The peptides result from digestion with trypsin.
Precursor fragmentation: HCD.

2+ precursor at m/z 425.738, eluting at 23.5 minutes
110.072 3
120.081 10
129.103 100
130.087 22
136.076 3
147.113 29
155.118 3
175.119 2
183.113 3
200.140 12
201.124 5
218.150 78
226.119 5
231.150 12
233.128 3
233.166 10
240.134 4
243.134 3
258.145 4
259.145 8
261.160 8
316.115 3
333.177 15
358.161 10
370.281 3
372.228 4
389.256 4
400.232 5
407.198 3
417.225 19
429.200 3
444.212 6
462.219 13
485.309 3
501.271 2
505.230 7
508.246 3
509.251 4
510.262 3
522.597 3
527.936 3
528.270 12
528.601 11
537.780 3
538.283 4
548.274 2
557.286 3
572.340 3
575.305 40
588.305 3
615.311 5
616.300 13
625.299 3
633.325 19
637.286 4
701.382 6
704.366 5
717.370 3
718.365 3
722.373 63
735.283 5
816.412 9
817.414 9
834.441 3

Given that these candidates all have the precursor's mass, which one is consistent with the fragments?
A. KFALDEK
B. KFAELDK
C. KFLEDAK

Best fit: C
b and y ions that find a matching peak: 4 for A, 4 for B and 9 for C.

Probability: 0.99
Fragment annotation: 147.113 = y1, 218.150 = y2, 333.177 = y3, 462.219 = y4, 575.305 = y5, 722.373 = y6, 389.256 = b3, 633.325 = b5, 704.366 = b6, 129.103 = y1-H2O, 130.087 = y1-NH3, 200.140 = y2-H2O, 201.124 = y2-NH3, 444.212 = y4-H2O, 259.145 = b2-NH3, 372.228 = b3-NH3, 501.271 = b4-NH3, 615.311 = b5-H2O, 616.300 = b5-NH3, 417.225 = prec-NH3^2, 233.166 = FL-CO internal, 243.134 = LE internal, 261.160 = FL internal, 316.115 = EDA internal, 358.161 = LED internal, 429.200 = LEDA internal, 505.230 = FLED internal, 120.081 = imm(F)